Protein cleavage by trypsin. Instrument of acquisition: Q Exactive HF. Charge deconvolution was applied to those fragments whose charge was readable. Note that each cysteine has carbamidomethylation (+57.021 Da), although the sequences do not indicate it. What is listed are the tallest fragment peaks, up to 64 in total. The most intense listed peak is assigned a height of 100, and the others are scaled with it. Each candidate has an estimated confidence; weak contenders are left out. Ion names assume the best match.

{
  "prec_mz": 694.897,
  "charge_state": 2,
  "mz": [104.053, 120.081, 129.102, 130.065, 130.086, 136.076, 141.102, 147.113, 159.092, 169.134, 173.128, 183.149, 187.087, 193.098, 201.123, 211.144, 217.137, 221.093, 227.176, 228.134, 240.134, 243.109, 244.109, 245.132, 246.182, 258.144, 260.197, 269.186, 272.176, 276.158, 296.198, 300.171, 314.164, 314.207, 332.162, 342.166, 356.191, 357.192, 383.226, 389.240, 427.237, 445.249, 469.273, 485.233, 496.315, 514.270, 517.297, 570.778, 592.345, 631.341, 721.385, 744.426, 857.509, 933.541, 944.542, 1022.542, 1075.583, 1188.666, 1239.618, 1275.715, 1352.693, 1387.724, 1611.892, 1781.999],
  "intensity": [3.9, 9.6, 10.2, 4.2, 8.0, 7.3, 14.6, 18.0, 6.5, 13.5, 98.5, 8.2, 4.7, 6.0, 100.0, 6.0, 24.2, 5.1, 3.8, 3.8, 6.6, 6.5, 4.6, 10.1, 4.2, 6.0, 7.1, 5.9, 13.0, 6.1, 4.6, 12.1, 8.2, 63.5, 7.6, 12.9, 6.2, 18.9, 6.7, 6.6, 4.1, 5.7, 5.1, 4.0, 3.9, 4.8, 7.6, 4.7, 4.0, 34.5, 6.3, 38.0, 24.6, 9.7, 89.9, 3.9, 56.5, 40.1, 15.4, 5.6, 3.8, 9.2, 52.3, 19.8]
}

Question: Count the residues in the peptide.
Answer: It has 12 residues.

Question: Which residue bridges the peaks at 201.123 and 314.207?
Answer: The gap amounts to 113.084; the matching residue is leucine or isoleucine (L/I) at residue mass 113.084.

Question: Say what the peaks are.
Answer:
y1 +K 147.113
y2 +E 276.158
y3 +L 389.240
y4 +Q 517.297
y5 +N 631.341
y6 +I 744.426
y7 +L 857.509
y8 +S 944.542
y9 +M 1075.583
y10 +L 1188.666
b2 +SI 201.123
b3 +L 314.207
b4 +M 445.249
y1-18 129.102
y1-17 130.086
y2-18 258.144
b3-18 296.198
b4-18 427.237
b5-18 514.270
a2 173.128
LM-28 internal 217.137
IL internal 227.176
IN internal 228.134
NQ internal 243.109
LM internal 245.132
LMS internal 332.162
INQ internal 356.191
NQLE internal 485.233
M immonium 104.053

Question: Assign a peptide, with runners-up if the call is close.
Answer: SILMSLINQLEK
Chance of being right: 0.99
Close rivals: nothing close